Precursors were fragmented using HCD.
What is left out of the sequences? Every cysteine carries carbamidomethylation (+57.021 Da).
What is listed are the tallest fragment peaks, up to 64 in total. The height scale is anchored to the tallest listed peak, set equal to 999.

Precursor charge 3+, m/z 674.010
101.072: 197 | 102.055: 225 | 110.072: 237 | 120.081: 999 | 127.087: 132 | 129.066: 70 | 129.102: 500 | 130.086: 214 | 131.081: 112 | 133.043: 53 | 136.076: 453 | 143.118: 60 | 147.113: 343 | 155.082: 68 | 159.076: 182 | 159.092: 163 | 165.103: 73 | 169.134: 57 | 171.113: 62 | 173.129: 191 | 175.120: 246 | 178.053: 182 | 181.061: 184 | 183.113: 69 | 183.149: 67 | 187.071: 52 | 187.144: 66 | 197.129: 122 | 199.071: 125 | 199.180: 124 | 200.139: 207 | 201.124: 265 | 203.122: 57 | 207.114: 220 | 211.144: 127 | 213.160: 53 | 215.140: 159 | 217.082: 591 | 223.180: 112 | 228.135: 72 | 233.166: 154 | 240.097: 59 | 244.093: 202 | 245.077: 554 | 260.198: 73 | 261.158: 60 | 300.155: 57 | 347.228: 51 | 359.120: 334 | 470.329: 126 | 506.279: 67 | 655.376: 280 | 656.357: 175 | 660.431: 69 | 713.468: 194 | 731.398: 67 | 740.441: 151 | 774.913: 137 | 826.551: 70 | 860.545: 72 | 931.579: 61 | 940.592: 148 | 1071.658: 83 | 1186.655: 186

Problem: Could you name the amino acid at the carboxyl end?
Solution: K (lysine).

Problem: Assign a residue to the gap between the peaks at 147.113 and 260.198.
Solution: The peaks are 113.085 apart, matching leucine or isoleucine (L/I) with residue mass 113.084.

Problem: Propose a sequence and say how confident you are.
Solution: DENLSFQDMNLSRPLLK
Estimated probability: 99%
Could also be: none

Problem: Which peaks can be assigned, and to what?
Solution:
y1: 147.113
y2: 260.198
y3(2+): 187.144
y4: 470.329
y6: 713.468
y7: 826.551
y8: 940.592
y10: 1186.655
y12(2+): 731.398
y13(2+): 774.913
b2: 245.077
b3: 359.120
y1-H2O: 129.102
y1-NH3: 130.086
a2: 217.082
imm Q: 101.072
imm E: 102.055
imm F: 120.081

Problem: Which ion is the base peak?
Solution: That peak, m/z 120.081, is imm F: the immonium ion of phenylalanine.

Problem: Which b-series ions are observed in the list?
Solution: b2 and b3.